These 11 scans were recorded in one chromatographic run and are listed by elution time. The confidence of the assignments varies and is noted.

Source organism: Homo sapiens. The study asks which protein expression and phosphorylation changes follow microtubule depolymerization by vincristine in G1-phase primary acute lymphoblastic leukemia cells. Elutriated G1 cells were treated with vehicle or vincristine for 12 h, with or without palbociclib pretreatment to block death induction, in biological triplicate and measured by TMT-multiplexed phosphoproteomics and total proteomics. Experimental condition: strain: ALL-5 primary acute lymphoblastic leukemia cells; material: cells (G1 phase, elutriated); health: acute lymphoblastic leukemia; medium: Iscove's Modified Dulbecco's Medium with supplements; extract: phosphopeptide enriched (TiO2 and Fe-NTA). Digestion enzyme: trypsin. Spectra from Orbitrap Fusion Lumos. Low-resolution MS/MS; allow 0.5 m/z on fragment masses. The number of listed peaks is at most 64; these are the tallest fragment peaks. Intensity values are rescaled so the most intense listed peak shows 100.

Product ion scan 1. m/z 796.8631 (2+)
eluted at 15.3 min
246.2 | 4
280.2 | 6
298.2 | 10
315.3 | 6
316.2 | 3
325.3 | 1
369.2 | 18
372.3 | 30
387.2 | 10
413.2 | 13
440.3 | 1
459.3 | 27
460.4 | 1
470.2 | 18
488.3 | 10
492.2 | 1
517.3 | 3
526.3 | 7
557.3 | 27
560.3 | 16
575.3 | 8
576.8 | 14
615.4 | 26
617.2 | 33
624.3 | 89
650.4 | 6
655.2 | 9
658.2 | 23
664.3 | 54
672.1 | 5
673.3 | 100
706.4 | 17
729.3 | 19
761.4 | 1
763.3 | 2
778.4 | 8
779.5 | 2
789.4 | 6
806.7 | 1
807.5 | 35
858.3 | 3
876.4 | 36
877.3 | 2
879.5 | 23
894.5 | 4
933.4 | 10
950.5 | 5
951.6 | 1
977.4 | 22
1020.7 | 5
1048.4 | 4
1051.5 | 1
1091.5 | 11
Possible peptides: unassigned

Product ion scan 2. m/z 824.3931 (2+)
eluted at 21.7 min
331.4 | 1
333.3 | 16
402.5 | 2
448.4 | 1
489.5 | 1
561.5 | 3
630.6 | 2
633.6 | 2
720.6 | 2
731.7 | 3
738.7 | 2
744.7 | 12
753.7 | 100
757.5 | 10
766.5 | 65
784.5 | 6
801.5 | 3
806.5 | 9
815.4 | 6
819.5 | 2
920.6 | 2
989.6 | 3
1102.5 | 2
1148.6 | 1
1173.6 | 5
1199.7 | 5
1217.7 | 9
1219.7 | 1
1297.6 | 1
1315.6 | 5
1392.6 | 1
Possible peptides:
1) [+229.1629]-TASGSSVTS[+79.9663]LDGTR (prob. 0.95)
Assignments: 331.4: b1, 333.3: y3, 402.5: b2, 448.4: y4, 489.5: b3, 561.5: y5, 630.6: y6-H3PO4, 633.6: b5, 720.6: b6, 731.7: y7-H3PO4, 801.5: b7-H2O, 815.4: precursor-H2O++, 819.5: b7, 920.6: b8, 989.6: b9-H3PO4, 1148.6: y12-H3PO4, 1217.7: b11-H3PO4, 1219.7: y13-H3PO4, 1315.6: b11

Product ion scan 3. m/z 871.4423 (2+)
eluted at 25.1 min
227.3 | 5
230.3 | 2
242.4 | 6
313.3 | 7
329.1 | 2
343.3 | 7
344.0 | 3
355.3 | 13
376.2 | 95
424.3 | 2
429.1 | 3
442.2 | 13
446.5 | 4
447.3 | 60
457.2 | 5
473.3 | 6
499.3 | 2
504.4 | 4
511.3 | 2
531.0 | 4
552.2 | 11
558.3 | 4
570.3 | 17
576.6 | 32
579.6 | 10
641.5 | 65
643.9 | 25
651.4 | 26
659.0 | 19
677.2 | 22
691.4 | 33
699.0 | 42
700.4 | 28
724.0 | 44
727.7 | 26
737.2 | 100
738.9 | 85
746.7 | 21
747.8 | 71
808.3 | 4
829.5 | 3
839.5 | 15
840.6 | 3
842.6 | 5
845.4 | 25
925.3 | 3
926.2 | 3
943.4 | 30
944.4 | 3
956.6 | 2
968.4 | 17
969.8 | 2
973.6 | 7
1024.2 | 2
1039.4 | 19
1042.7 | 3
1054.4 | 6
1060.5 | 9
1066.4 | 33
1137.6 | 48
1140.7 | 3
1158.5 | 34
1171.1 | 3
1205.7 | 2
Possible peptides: unidentified

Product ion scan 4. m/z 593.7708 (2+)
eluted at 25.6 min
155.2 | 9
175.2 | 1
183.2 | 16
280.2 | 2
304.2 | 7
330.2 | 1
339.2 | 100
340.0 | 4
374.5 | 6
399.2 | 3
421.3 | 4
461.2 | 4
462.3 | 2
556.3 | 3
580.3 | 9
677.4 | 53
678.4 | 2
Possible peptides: no confident match

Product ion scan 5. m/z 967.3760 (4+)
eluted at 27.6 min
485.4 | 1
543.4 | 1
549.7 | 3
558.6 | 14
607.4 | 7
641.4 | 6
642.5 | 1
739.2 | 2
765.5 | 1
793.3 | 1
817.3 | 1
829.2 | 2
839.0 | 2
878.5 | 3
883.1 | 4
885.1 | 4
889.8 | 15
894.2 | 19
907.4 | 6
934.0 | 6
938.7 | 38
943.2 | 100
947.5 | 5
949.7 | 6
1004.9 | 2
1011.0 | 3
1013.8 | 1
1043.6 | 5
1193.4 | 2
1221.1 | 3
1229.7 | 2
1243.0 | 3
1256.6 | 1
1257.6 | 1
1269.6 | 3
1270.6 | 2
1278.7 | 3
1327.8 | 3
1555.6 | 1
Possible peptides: not identified

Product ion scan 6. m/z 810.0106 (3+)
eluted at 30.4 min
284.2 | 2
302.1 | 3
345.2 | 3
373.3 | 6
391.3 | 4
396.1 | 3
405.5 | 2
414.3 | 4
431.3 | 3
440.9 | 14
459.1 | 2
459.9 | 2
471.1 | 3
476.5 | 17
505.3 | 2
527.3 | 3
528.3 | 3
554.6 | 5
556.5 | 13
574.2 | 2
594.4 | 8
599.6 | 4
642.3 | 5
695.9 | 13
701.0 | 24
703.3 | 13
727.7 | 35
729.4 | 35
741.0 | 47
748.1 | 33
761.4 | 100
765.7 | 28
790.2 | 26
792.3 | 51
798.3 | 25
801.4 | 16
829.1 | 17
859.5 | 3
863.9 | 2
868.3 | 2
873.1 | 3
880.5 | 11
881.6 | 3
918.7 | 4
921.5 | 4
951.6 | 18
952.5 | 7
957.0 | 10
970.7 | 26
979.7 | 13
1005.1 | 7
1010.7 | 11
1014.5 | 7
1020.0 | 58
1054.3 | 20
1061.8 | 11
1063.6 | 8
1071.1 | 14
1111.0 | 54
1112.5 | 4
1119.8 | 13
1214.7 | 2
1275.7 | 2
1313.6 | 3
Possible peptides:
1) [+229.1629]-GGSYSQAAC[+57.0215]SDSAQGSDVS[+79.9663]LTA (prob. 0.55)
2) [+229.1629]-GGSYSQAAC[+57.0215]SDSAQGSDVSLT[+79.9663]A (prob. 0.15)
3) [+229.1629]-GGSYSQAAC[+57.0215]SDSAQGS[+79.9663]DVSLTA (prob. 0.15)
4) something else (prob. 0.15)
These differ only in where the modification sits.
Assignments (top candidate): 373.3: y4-H3PO4, 431.3: b3, 440.9: b7++, 471.1: y4, 476.5: b8++, 556.5: b9++, 594.4: b4, 701.0: b12++, 727.7: b13-H2O++, 792.3: b6-NH3, 829.1: b15++ or y8, 859.5: y9-H3PO4, 880.5: b7, 881.6: b7 isotope, 951.6: b8, 952.5: b8 isotope, 970.7: b18-H2O++, 979.7: b18++, 1119.8: b20++, 1313.6: b11

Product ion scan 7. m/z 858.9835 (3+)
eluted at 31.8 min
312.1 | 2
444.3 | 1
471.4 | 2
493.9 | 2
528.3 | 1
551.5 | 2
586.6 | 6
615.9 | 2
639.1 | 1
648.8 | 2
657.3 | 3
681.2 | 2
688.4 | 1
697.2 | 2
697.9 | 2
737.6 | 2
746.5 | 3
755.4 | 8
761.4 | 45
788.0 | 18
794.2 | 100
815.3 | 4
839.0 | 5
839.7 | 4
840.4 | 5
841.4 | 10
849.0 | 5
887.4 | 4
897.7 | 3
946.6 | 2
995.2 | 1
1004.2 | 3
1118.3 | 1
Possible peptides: no peptide assigned

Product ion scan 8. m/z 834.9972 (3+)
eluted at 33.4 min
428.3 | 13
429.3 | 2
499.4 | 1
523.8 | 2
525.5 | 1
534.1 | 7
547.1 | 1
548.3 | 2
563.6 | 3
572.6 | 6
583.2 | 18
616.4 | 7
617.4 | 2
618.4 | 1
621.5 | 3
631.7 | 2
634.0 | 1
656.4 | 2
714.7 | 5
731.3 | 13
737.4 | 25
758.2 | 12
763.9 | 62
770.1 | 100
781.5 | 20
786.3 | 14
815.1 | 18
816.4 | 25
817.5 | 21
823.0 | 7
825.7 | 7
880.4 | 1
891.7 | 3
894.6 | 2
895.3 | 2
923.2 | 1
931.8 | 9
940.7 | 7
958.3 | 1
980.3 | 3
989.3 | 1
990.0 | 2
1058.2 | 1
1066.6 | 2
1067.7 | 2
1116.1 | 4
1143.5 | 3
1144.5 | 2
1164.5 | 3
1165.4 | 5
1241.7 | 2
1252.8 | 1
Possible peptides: not identified

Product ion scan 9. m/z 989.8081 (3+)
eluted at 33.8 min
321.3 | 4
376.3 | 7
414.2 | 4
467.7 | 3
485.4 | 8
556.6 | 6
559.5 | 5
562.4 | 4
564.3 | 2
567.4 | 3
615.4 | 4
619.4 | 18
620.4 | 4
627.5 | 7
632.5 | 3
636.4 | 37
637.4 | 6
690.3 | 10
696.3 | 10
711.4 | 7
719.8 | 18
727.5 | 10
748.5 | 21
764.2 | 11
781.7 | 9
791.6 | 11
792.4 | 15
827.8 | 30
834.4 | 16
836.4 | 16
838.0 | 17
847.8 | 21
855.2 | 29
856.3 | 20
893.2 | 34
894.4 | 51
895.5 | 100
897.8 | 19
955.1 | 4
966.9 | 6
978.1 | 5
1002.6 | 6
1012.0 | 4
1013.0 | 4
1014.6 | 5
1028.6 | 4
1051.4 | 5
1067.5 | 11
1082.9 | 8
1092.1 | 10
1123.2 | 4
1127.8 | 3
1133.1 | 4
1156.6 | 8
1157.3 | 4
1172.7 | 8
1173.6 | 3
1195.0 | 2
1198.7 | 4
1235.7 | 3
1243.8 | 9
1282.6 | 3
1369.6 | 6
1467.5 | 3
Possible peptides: no reliable match

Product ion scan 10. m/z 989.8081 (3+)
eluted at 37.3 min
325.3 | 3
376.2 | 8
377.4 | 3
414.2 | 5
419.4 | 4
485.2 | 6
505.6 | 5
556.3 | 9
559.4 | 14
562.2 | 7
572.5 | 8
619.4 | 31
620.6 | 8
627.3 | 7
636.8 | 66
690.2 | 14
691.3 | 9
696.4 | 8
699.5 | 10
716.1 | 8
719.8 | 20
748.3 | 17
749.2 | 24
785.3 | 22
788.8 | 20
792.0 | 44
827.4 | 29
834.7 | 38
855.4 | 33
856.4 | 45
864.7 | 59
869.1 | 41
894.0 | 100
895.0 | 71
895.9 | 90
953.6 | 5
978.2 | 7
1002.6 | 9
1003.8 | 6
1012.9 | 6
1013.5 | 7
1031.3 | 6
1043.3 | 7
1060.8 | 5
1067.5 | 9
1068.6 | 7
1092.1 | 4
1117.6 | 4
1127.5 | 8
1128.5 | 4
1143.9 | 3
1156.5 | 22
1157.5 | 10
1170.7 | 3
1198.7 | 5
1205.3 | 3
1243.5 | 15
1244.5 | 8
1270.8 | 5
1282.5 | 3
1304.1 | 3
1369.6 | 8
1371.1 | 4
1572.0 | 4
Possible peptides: not identified

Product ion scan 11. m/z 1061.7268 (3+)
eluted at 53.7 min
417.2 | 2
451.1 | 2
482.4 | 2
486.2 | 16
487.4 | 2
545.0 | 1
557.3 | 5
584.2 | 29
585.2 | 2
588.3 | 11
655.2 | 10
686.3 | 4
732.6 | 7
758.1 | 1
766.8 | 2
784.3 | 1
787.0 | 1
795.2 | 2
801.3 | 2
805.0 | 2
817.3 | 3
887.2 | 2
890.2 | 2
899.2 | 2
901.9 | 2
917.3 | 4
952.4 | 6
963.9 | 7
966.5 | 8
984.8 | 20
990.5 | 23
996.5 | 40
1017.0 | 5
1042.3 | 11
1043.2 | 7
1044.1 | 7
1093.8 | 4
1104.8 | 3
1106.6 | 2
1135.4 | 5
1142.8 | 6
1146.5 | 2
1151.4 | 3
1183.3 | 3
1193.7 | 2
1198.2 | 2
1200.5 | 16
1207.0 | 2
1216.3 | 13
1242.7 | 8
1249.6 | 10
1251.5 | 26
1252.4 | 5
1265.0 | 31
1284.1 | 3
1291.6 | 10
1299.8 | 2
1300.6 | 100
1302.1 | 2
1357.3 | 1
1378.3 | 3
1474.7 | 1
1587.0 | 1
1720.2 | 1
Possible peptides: no reliable match